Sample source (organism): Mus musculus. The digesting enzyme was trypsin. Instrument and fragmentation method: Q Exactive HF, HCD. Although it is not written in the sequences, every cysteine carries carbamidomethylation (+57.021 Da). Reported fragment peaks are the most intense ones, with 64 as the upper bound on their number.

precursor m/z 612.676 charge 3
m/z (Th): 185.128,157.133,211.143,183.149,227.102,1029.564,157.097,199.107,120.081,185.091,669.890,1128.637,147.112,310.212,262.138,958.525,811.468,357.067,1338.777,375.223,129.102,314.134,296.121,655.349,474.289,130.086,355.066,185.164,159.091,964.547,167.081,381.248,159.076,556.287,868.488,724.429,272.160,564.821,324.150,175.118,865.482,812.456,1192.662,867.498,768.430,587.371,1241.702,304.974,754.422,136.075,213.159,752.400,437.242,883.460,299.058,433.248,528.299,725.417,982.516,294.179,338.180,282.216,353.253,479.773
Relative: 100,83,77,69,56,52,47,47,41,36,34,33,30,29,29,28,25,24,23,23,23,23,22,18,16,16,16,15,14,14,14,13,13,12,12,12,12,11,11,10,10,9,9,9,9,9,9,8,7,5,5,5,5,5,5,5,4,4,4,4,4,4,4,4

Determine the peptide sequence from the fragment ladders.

For the precursor at m/z 612.676 in charge state 3+, the neutral mass is 1835.006 Da.

Reading the y ions from the C-terminus, with water plus a proton (19.018) as the start:
y1 147.112: +128.094 = K
y2 262.138: +115.026 = D
y3 375.223: +113.085 = L/I
y4 474.289: +99.066 = V
y5 587.371: +113.082 = L/I
y6 724.429: +137.058 = H
y7 811.468: +87.039 = S
y8 958.525: +147.057 = F
y9 1029.564: +71.039 = A
y10 1128.637: +99.073 = V
y11 1241.702: +113.065 = L/I
The gap from the last y ion to the whole peptide (MH+) is 594.31, which corresponds to an unresolved gap

b series read N-terminus first; origin at a proton (1.007):
b2 185.128: +184.121 = maybe A + L/I; order not shown
b3 272.160: +87.032 = S

From b 272.160, y 1241.702 and the neutral mass: 323.16 = an unresolved gap

Result: [gap 184.121]S[gap 323.16]LVAFSHLVLDK, incomplete where a mass is shown. L is written for L/I.

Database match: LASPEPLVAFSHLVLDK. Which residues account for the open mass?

LA weighs 184.121, for the gap of 184.121.
PEP weighs 323.148, for the gap of 323.16.
Calculated mass 1835.019 Da; observed 1835.006 Da.

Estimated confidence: 99%
Identified fragments:
120.081,immonium F
129.102,y1-H2O
130.086,y1-NH3
147.112,y1
157.097,internal SP-CO
157.133,a2
159.076,internal AS
167.081,internal SP-H2O
183.149,internal PL-CO
185.091,internal SP
185.128,b2
185.164,internal LV-CO
199.107,internal PE-CO
211.143,internal PL
213.159,internal LV
227.102,internal PE
262.138,y2
272.160,b3
296.121,internal SPE-H2O
310.212,internal PLV
314.134,internal SPE
338.180,internal SHL
375.223,y3
381.248,internal PLVA
474.289,y4
479.773,y8(2+)
564.821,y10(2+)
587.371,y5
669.890,y12(2+)
724.429,y6
725.417,y13-H2O(2+)
811.468,y7
958.525,y8
1029.564,y9
1128.637,y10
1241.702,y11
1338.777,y12